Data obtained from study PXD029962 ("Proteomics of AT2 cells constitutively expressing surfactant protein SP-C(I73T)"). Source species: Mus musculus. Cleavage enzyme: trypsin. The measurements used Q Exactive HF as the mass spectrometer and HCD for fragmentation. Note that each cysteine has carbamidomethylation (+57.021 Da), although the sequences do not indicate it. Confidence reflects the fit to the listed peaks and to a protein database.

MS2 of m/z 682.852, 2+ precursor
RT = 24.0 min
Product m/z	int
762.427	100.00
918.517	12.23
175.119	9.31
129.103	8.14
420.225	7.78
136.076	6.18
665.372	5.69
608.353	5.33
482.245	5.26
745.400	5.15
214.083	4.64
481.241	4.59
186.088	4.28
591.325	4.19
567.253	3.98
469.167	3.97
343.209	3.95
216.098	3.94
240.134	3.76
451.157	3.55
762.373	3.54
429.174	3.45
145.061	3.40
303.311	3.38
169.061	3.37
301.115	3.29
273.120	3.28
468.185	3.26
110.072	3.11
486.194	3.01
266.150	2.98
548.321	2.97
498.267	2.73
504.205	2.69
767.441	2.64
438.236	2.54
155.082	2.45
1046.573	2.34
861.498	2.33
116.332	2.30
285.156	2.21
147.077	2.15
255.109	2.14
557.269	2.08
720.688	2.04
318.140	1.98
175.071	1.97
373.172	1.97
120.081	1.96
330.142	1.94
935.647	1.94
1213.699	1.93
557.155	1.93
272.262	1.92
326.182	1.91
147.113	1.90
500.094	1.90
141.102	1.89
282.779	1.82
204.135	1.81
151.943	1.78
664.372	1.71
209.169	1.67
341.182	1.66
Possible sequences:
- SSGSQGVPGPPAPAR (almost certain)
Modified residues: none
Elemental formula: C57H93N19O20
Monoisotopic mass: 1363.6844 Da
Bond coverage: 9 of 14
Source protein: PDZ domain-containing protein GIPC2 (Gipc2, Q9Z2H7)
Species: Mus musculus
Precursor neutral mass: 1363.689 Da
Order taken from the database: G3-S4, P10-A12, P13-A14
Annotated peaks:
y8	762.427
y10	918.517
y1	175.119
internal-PGPPA	420.225
y7	665.372
y6	608.353
y8-NH3	745.400
b3-H2O	214.083
internal-QG	186.088
y6-NH3	591.325
y3	343.209
internal-SQ	216.098
internal-APA	240.134
b5-H2O	429.174
internal-SG	145.061
b4-H2O	301.115
internal-GSQ	273.120
b6-H2O	486.194
internal-PPA	266.150
b6	504.205
internal-PG	155.082
y11	1046.573
y9	861.498
internal-QGV	285.156
a2	147.077
internal-GSQ-H2O	255.109
b2	175.071
internal-GSQG	330.142
y3-NH3	326.182